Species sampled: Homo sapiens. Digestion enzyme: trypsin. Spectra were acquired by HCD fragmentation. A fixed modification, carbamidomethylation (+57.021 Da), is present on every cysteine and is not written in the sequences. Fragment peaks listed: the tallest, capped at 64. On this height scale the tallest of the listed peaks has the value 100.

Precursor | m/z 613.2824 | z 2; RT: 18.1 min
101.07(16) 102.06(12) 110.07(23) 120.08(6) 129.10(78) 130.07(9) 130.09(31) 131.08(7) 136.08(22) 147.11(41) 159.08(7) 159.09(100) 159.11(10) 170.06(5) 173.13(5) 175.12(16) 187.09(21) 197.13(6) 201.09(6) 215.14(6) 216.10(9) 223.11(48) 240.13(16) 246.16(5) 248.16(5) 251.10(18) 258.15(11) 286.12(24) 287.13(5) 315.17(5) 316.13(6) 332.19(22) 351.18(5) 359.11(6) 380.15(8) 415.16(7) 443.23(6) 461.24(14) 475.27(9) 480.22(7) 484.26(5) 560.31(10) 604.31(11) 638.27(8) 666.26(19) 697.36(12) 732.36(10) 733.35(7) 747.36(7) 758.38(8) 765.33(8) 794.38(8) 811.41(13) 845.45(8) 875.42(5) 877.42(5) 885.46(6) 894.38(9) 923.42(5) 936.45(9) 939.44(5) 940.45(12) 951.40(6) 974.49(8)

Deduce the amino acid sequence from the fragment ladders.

The precursor, m/z 613.2824 with charge state 2+, has neutral mass 1224.550 Da.

The y ions, taken from the C-terminus, build up from water plus a proton (19.018):
y1 147.11: +128.09 = K
y3 332.19: +185.08 = perhaps A + N, or G + Q (order unknown)
y4 461.24: +129.05 = E
y5 560.31: +99.07 = V
y6 697.36: +137.05 = H
y7 811.41: +114.05 = N
y8 940.45: +129.04 = E
From the last y ion up to MH+: 285.11 = an open gap

The b series goes from the N-terminus, and its starting value is a proton (1.007):
b 286.12: +285.11 = an open gap
b 415.16: +129.04 = E
b 666.26: +251.10 = perhaps H + N (order unknown)
b 765.33: +99.07 = V
b 894.38: +129.05 = E
b 951.40: +57.02 = G
Step from the last b ion to MH+ less water: 256.15 = perhaps K + Q (order unknown)

Across the two ladders, b 951.40 to the complement of y 147.11: 128.05 = Q

What the steps support is [285.11]ENHVEGQK; they leave the rest open.

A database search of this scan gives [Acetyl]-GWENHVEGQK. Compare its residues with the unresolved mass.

285.11 Da is [Acetyl]-GW, whose residues add up to 285.111.
Whole peptide: calculated 1224.552 Da, measured 1224.550.

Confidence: 99%
Peak labels: 147.11 [y1], 332.19 [y3], 461.24 [y4], 560.31 [y5], 697.36 [y6], 811.41 [y7], 940.45 [y8], 286.12 [b2], 415.16 [b3], 666.26 [b5], 765.33 [b6], 894.38 [b7], 951.40 [b8], 129.10 [y1-H2O], 130.09 [y1-NH3], 258.15 [y2-NH3], 315.17 [y3-NH3], 443.23 [y4-H2O], 794.38 [y7-NH3], 923.42 [y8-NH3], 638.27 [a5], 316.13 [internal WE], 351.18 [internal NHV], 480.22 [internal ENHV], 101.07 [Q immonium], 102.06 [E immonium], 110.07 [H immonium], 159.09 [W immonium]